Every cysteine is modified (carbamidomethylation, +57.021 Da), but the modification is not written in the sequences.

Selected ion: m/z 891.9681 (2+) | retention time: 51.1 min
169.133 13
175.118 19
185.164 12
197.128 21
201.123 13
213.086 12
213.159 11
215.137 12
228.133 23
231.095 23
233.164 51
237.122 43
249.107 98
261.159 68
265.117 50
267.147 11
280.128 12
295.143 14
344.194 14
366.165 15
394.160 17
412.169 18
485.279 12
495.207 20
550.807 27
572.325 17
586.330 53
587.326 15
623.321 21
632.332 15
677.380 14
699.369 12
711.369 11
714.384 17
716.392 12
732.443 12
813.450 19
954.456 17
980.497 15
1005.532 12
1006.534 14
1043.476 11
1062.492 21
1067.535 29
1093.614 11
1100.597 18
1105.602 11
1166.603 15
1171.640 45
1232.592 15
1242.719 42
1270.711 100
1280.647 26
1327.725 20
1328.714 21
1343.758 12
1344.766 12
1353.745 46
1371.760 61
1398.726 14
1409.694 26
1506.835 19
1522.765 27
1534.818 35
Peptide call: IFLENVIRDAVTYTE - 0.99
Elemental formula: C81H127N19O26
Calculated monoisotopic mass: 1781.9200 Da
Share of listed intensity explained: 71%
Cleavages seen: 11 of 14
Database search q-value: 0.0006
Specificity: one end was not made by the enzyme
Order taken from the database: I1-F2, R8-D9, T14-E15
Assignments: 249.107 y2 | 412.169 y3 | 954.456 y8 | 1067.535 y9 | 1166.603 y10 | 1280.647 y11 | 1409.694 y12 | 1522.765 y13 | 261.159 b2 | 716.392 b6 | 1100.597 b9 | 550.807 b9²⁺ | 1171.640 b10 | 586.330 b10²⁺ | 1270.711 b11 | 1371.760 b12 | 1534.818 b13 | 231.095 y2-H2O | 394.160 y3-H2O | 495.207 y4-H2O | 485.279 b4-H2O | 699.369 b6-NH3 | 1353.745 b12-H2O | 677.380 b12-H2O²⁺ | 233.164 a2 | 1242.719 a11 | 1343.758 a12 | 1506.835 a13 | 185.164 int VI-CO | 201.123 int VT | 213.159 int VI | 237.122 int TY-CO | 265.117 int TY | 366.165 int TYT | 1344.766 a12 isotope

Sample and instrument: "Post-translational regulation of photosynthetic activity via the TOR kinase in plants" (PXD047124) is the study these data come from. Sampled organism(s): Nicotiana benthamiana. Experimental condition: material: leaf; treatment: vehicle (DMSO). Protease used: trypsin. The instrument was Q Exactive, and the fragmentation method was HCD.